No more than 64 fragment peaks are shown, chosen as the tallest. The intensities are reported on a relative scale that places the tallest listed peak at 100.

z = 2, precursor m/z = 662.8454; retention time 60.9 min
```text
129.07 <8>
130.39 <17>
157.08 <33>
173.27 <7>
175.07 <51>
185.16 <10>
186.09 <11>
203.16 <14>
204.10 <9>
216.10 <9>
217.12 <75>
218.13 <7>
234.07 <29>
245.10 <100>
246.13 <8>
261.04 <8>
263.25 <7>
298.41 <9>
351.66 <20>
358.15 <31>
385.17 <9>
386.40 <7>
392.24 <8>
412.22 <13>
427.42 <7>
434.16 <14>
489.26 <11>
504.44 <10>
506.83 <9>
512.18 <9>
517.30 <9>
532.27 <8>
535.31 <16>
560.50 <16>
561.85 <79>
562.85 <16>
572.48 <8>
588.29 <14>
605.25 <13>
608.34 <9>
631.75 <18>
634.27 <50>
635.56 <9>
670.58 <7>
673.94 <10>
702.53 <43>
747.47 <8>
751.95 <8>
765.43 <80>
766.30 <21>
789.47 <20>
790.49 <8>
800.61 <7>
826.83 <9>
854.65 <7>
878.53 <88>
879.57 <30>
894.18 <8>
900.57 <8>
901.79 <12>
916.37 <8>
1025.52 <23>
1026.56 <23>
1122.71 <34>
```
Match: TTPFIMVTAESK, 0.99
Formula: C59H97N13O19S
Calculated monoisotopic mass: 1323.6744 Da
Share of listed intensity explained: 52%
Cleavages seen: 8 of 11
Species: Methylorubrum extorquens
Measured neutral mass: 1323.676 Da
Residues whose order the peaks leave open: A9-E10, S11-K12
Fragment ions: 129.07 -> y1-H2O | 175.07 -> a2 | 185.16 -> b2-H2O | 203.16 -> b2 | 216.10 -> y2-H2O | 217.12 -> y2-NH3 | 234.07 -> y2 | 434.16 -> y4 | 517.30 -> y5-H2O | 532.27 -> a5 | 535.31 -> y5 | 560.50 -> b5 | 561.85 -> y10++ | 634.27 -> y6 | 747.47 -> y7-H2O | 765.43 -> y7 | 766.30 -> y7 M+1 | 878.53 -> y8 | 879.57 -> y8 M+1 | 1025.52 -> y9 | 1122.71 -> y10

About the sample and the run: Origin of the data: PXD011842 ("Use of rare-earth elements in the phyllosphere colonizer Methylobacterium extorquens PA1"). The sample material stems from Methylorubrum extorquens PA1. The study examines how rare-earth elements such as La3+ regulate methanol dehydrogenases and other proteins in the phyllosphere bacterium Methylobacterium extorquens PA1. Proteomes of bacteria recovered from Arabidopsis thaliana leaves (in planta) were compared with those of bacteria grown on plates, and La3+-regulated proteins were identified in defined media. The protease here was trypsin. Data were collected with HCD fragmentation on Orbitrap Fusion. Fragment m/z values are accurate only to about 0.5.